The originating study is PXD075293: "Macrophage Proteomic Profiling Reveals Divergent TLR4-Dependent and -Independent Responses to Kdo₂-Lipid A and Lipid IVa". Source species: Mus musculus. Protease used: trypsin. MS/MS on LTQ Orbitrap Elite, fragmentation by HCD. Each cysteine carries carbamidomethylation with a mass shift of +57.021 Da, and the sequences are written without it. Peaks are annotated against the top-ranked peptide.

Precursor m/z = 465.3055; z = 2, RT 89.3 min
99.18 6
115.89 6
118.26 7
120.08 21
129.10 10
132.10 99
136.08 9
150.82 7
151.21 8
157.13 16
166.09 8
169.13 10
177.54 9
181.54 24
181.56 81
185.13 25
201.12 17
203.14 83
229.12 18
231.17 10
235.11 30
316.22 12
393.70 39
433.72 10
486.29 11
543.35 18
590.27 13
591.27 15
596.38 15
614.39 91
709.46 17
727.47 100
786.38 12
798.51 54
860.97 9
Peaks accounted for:
* 132.10 = y1+
* 185.13 = y2-H2O+
* 201.12 = int LS
* 203.14 = y2+
* 316.22 = y3+
* 543.35 = b5+
* 596.38 = b6-H2O+
* 614.39 = b6+
* 709.46 = b7-H2O+
* 727.47 = b7+
* 798.51 = b8+
Suggested sequence: KLSTIALAL, 98%
Modifications: none | Elemental formula: C43H80N10O12 | Monoisotopic mass: 928.5957 Da | Precursor error: +0.8 ppm | Backbone bonds with an ion: 4 of 8 | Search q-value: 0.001 | Measured neutral mass: 928.596 Da | Order not fixed by the main ion series: K1-I5